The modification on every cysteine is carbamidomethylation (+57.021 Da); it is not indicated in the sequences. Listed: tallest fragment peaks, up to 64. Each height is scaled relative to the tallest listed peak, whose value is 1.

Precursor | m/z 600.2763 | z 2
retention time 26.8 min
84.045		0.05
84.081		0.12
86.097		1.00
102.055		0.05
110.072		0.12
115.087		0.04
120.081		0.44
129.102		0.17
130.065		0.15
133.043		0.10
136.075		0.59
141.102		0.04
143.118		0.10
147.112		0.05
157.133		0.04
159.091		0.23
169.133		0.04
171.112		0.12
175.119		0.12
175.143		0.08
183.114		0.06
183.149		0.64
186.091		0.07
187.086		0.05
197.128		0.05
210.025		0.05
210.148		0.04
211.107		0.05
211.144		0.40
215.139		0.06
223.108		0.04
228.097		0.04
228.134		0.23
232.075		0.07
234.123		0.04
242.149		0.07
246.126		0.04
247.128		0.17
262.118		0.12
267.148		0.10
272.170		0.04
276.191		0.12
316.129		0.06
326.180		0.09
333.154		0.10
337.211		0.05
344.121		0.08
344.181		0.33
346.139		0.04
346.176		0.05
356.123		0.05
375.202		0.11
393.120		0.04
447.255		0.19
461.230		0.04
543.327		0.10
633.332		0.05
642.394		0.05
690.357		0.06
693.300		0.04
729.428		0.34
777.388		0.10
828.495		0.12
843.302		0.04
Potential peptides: {"INFACSYPLD": "55%"}
Neutral mass: 1198.538 Da
Annotation:
* 86.097 = imm(L/I)
* 120.081 = imm(F)
* 133.043 = imm(C(cam))
* 136.075 = imm(Y)
* 211.107 = b2-NH3
* 228.134 = b2
* 247.128 = y2
* 333.154 = internal-NFA
* 344.181 = y3
* 375.202 = b3
* 693.300 = b6

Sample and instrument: The sample comes from Homo sapiens. Proteins were cut into peptides with trypsin. Spectra were acquired by HCD fragmentation; the instrument was Q Exactive.